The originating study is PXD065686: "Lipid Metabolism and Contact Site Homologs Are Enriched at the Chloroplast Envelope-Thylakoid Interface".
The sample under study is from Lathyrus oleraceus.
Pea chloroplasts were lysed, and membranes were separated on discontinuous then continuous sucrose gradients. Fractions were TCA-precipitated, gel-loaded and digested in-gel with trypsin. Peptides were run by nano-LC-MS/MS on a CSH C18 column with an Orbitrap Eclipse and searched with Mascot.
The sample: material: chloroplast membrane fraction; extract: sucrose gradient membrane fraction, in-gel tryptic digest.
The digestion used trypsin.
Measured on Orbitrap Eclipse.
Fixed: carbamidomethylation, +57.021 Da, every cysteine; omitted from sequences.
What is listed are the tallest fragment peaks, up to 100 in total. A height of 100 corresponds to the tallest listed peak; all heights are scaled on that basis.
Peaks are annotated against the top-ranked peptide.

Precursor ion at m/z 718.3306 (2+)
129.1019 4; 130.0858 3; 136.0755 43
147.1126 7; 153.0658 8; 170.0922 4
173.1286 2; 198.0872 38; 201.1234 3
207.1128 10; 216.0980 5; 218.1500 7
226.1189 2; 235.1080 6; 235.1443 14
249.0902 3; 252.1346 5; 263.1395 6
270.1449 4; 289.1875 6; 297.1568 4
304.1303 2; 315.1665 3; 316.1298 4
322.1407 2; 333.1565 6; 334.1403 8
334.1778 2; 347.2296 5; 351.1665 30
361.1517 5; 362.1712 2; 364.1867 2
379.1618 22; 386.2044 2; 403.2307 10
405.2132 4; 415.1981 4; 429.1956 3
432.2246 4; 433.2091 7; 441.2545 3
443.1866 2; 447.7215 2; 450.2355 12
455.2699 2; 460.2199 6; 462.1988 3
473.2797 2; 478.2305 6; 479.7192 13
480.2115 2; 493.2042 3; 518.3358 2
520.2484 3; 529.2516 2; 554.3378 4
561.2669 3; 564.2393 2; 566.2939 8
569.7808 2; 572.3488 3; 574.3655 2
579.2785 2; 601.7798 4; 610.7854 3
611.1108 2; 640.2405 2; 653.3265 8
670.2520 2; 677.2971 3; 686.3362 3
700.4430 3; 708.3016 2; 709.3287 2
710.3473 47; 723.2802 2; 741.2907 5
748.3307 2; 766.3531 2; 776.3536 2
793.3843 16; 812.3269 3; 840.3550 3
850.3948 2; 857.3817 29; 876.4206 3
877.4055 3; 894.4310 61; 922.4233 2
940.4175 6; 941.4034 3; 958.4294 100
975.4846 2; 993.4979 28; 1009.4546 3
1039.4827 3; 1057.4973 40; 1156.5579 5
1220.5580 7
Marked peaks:
147.1126: y1 +K
218.1500: y2 +A
289.1875: y3 +A
403.2307: y4 +N
566.2939: y5 +Y
653.3265: y6 +S
710.3473: y7 +G
857.3817: y8 +M[+15.9949]
429.1956: y8^2
958.4294: y9 +T
479.7192: y9^2
1057.4973: y10 +V
529.2516: y10^2
1220.5580: y11 +Y
610.7854: y11^2
216.0980: b3 +GSA
379.1618: b4 +Y
478.2305: b5 +V
579.2785: b6 +T
129.1019: y1-H2O
130.0858: y1-NH3
201.1234: y2-NH3
386.2044: y4-NH3
793.3843: y8-CH4SO
840.3550: y8-NH3
894.4310: y9-CH4SO
940.4175: y9-H2O
941.4034: y9-NH3
447.7215: y9-CH4SO^2
993.4979: y10-CH4SO
1039.4827: y10-H2O
520.2484: y10-H2O^2
1156.5579: y11-CH4SO
601.7798: y11-H2O^2
198.0872: b3-H2O
361.1517: b4-H2O
460.2199: b5-H2O
561.2669: b6-H2O
708.3016: b7-H2O
351.1665: a4
450.2355: a5
686.3362: prec-CH4SO^2
709.3287: prec-H2O^2
207.1128: int(AY-CO)
235.1080: int(AY)
235.1443: int(YV-CO)
249.0902: int(TM[+15.9949])
263.1395: int(YV)
304.1303: int(SAY-H2O)
322.1407: int(SAY)
334.1778: int(AYV)
364.1867: int(YVT)
136.0755: immonium Y
Hits:
- GSAYVTM[+15.9949]GSYNAAK | 99%
PTMs: oxidation on M7 | Formula: C61H94N16O22S | Monoisotopic mass: 1434.6449 Da | Mass error: +1.2 ppm | Explained intensity: 82% | Bonds covered: 11 of 13 | From protein: RRM domain-containing protein (KIW84_030064, A0A9D5AYW5) | Position in protein: 128-141 | Observed mass: 1434.647 Da | Order taken from the database: G1-A3